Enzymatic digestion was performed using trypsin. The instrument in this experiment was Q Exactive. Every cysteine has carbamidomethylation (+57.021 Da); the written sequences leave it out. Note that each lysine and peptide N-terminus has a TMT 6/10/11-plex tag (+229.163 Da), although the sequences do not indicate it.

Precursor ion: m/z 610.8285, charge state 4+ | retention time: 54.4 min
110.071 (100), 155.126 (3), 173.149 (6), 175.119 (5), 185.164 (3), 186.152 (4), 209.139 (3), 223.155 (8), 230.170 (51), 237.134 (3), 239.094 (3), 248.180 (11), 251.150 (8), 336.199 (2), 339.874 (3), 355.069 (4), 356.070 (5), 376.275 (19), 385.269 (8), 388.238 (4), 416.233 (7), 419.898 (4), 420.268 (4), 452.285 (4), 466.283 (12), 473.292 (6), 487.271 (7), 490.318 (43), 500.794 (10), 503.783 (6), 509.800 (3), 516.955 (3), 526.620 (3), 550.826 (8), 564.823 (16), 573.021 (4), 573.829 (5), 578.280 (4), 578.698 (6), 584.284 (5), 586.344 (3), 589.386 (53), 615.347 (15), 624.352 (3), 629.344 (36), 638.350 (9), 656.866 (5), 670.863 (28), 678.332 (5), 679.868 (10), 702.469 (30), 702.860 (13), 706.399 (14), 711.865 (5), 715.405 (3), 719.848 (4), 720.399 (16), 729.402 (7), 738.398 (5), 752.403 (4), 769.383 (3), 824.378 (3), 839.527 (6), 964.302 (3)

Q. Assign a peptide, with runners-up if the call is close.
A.
  GEASKS[Phospho]QEM[Oxidation]VHLVNK: very likely
  GEAS[Phospho]KSQEM[Oxidation]VHLVNK: long shot
The fragments leave the site open.

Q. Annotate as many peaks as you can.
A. 376.28 [y1] | 490.32 [y2] | 589.39 [y3] | 702.47 [y4] | 839.53 [y5] | 420.27 [y5^2+] | 416.23 [b2] | 487.27 [b3] | 466.28 [b5^2+] | 678.33 [b8^2+] | 473.29 [y2-NH3] | 500.79 [b6-H3PO4^2+] | 564.82 [b7-H3PO4^2+] | 629.34 [b8-H3PO4^2+] | 702.86 [b9-H3PO4^2+] | 752.40 [b10-H3PO4^2+] | 388.24 [a2] | 209.14 [int. VH-CO] | 223.16 [int. HL-CO] | 237.13 [int. VH] | 251.15 [int. HL] | 110.07 [Imm-H] | 230.17 [whole tag]